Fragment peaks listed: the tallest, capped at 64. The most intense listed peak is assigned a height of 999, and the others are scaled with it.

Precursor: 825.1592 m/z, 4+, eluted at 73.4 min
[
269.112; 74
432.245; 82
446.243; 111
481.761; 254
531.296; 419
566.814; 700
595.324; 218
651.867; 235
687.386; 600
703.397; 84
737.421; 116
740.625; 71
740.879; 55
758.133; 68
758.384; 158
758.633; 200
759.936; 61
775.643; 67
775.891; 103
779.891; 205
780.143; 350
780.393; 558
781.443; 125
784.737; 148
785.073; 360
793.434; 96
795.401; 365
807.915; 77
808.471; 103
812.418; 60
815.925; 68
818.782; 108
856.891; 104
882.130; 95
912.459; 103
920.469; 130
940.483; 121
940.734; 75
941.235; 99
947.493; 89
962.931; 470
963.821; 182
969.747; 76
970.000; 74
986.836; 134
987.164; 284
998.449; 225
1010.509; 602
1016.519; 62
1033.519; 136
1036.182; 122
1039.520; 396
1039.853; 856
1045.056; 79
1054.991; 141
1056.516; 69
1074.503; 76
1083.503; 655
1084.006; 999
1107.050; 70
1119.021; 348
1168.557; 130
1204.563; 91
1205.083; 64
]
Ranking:
  NIDRHVGVAVAGLAPDGRM[Oxidation]VANRAWDEAASY: 0.85
  none of these: 0.15
Modified residues: oxidation on M19 | Theoretical neutral mass: 3296.6109 Da | Bonds covered: 11 of 30 | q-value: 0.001 | Source protein: Proteasome subunit alpha type-3 (CHLRE_14g619550v5, A8HP17) | Residues: 69-99 | Measured neutral mass: 3296.608 Da | Specificity: one end was not made by the enzyme | Order taken from the database: N1-V8, P15-D16, G17-A28
Fragment annotation: {"1084.01": "y20²⁺ M+1", "1039.85": "b30³⁺ M+1", "566.81": "b11²⁺", "1083.50": "y20²⁺", "1010.51": "b29³⁺", "687.39": "b14²⁺", "962.93": "y17²⁺", "531.30": "b10²⁺", "1039.52": "b30³⁺", "1119.02": "y21²⁺", "987.16": "b28³⁺ M+1", "481.76": "b9²⁺", "651.87": "b13²⁺", "998.45": "y18²⁺", "595.32": "b12²⁺", "1054.99": "y19²⁺", "986.84": "b28³⁺", "1168.56": "y22²⁺", "446.24": "b8²⁺", "856.89": "y15²⁺", "1074.50": "y20-H2O²⁺", "269.11": "y2"}

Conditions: Sample source (organism): Chlamydomonas reinhardtii. Recorded for this sample: run type: fraction series; strain: UTEX 90; material: whole-cell native extract; treatment: DSSO crosslinking (0.5 mM, 1 hour); extract: size exclusion chromatography fraction of native extract; fraction: SEC fraction 16. Protease used: chymotrypsin. These are CID spectra acquired on Orbitrap Fusion Lumos.